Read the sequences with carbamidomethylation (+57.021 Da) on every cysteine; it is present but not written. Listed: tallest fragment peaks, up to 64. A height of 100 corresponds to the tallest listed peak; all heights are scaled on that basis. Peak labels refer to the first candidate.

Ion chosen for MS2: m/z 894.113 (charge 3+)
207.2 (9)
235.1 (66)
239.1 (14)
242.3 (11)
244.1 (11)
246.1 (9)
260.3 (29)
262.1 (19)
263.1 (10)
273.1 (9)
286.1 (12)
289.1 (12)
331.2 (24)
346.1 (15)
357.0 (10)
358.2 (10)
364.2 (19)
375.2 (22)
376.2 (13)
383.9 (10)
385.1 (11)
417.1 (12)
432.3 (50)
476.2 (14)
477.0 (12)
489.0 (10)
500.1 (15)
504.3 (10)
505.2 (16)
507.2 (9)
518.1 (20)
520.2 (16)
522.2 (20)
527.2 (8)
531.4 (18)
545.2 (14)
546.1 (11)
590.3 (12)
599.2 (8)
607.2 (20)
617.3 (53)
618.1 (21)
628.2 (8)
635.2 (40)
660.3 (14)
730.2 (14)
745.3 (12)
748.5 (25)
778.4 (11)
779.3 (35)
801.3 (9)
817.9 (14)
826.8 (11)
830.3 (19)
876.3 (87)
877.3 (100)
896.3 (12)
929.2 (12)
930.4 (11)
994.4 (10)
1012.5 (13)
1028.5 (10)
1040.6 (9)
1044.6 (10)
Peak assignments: y2 = 262.1, y3 = 375.2, y4 = 432.3, y5 = 545.2, y6 = 660.3, y8 = 830.3, y10 = 1028.5, b2 = 235.1, b9 = 1012.5, b13++ = 745.3, b15++ = 876.3, y2-H2O = 244.1, y5-H2O = 527.2, b9-H2O = 994.4
Proposed sequence: PHTHYAGFTPEHNYVVAVDLGIDK (confidence 90%)
Calculated mass: 2679.3082 Da | Intensity explained: 30% | Cleavages seen: 11 of 23 | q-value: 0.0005 | Source protein: 6-phosphogluconolactonase (pgl, O34499) | Residues: 146-169 | Organism: Bacillus subtilis | Residues whose order the peaks leave open: P1-H2, T3-T9, P10-N13, A17-V18, D23-K24

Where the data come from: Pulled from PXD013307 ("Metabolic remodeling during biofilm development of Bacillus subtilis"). The sample comes from Bacillus subtilis subsp. subtilis NCIB 3610 = ATCC 6051 = DSM 10. Experimental condition: strain: NCIB 3610; material: pellicle biofilm cells; time: 32 h. The peptides result from digestion with trypsin. For these spectra the fragmentation method was HCD. The fragment scans are low resolution (about ±0.5 m/z).